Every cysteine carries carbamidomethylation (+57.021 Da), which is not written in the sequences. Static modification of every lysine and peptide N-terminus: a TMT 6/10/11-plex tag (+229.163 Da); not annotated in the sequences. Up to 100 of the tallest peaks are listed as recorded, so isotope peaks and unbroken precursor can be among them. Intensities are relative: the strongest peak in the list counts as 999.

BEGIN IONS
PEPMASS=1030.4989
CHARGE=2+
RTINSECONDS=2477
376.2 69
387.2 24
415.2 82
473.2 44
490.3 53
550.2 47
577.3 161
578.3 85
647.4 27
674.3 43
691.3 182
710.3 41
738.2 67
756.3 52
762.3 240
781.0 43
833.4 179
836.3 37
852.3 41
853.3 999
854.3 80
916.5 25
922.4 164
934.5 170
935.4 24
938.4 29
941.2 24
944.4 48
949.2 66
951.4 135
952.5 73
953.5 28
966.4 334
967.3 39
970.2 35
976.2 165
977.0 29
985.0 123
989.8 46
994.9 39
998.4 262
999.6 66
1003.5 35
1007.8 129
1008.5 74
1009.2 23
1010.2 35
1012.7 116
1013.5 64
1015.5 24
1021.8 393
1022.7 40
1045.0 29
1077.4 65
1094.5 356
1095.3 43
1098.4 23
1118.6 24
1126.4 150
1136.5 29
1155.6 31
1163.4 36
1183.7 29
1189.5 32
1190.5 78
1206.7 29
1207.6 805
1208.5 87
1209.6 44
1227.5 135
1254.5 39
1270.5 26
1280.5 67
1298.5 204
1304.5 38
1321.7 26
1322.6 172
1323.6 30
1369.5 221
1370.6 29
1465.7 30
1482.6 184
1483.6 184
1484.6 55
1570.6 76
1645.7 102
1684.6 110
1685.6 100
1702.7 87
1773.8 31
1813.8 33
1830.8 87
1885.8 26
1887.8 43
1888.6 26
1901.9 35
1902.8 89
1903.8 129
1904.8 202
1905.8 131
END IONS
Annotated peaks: 376.2 y1, 387.2 a2, 415.2 b2, 473.2 y2-NH3, 490.3 y2, 550.2 a3, 577.3 y3, 674.3 y4-NH3, 691.3 y4, 710.3 a4, 738.2 b4, 762.3 y5, 833.4 y6, 836.3 b5-NH3, 853.3 b5, 854.3 b5 iso1, 916.5 y7-H2O, 934.5 y7, 935.4 y7 iso1, 938.4 a6, 966.4 b6, 967.3 b6 iso1, 1021.8 prec-H2O^2+, 1077.4 y8-NH3, 1094.5 y8, 1095.3 y8 iso1, 1126.4 b7, 1189.5 y9-H2O, 1190.5 y9-NH3, 1207.6 y9, 1208.5 y9 iso1, 1227.5 b8, 1270.5 a9, 1280.5 b9-H2O, 1298.5 b9, 1304.5 y10-H2O, 1322.6 y10, 1323.6 y10 iso1, 1369.5 b10, 1370.6 b10 iso1, 1482.6 y11, 1570.6 b12, 1645.7 y12, 1684.6 b13, 1685.6 b13 iso1, 1773.8 y13
Peptide call: GQYCDICTAANSNK (confidence 0.99)
Theoretical neutral mass: 2058.9869 Da; Error: -1.8 ppm; Matched intensity: 64%; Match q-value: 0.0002; Organism: Homo sapiens

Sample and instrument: This one is from Homo sapiens. Proteins were proteolysed with trypsin. Instrument and fragmentation method: Orbitrap Fusion, CID. Fragments were measured at unit resolution, so match them within 0.5 m/z.